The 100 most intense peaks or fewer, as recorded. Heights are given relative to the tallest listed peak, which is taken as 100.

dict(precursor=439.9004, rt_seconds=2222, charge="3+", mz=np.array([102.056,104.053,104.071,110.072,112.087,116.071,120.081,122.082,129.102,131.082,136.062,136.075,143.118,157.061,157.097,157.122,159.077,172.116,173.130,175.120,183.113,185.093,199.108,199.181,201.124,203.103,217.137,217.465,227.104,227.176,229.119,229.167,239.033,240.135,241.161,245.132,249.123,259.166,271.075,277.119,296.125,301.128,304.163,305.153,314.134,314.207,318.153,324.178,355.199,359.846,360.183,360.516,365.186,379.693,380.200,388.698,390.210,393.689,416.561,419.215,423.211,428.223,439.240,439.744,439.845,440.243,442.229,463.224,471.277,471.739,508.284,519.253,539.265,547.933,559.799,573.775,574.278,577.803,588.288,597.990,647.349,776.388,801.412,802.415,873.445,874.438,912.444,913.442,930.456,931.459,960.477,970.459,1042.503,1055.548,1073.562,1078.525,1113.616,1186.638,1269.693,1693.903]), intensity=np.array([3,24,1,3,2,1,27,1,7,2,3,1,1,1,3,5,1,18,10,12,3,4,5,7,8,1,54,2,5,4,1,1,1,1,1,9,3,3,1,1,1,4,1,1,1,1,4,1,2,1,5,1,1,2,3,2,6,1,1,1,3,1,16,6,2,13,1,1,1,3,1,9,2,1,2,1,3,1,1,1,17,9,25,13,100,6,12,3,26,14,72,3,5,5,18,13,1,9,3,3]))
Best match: MIISPERLDPF
Confidence in the match: 0.98
Elemental formula: C60H96N14O17S | Precursor mass error: -0.4 ppm | Share of listed intensity explained: 58% | Bonds covered: 7 of 10 | Organism: Homo sapiens | Precursor neutral mass: 1316.679 Da | Stretches of unproven order: R7-D9, P10-F11
Assignments: y5+ (647.349) | y5++ (324.178) | y6+ (776.388) | y6++ (388.698) | y7+ (873.445) | y8+ (960.477) | y9+ (1073.562) | y10+ (1186.638) | b2+ (245.132) | b9+ (1055.548) | y6-H2O++ (379.693) | y7-H2O++ (428.223) | y8-H2O++ (471.739) | a2+ (217.137) | internal SP-CO (157.097) | internal IS-CO (173.130) | internal IS-H2O (183.113) | internal SP (185.093) | internal PE-CO (199.108) | internal II-CO (199.181) | internal IS (201.124) | internal PE (227.104) | internal II (227.176) | internal LD (229.119) | internal SPE-H2O (296.125) | internal SPE (314.134) | internal IIS (314.207) | immonium E (102.056) | immonium M (104.053) | immonium R-NH3 (112.087) | immonium F (120.081)

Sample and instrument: Organism of origin: Homo sapiens. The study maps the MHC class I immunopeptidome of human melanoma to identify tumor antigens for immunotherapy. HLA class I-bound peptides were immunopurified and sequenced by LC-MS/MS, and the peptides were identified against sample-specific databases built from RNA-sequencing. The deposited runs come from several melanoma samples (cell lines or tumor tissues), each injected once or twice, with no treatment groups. Experimental condition: extract: MHC class I immunoprecipitated peptides. Digestion: none; peptides measured without protease treatment. The data come from orbitrap.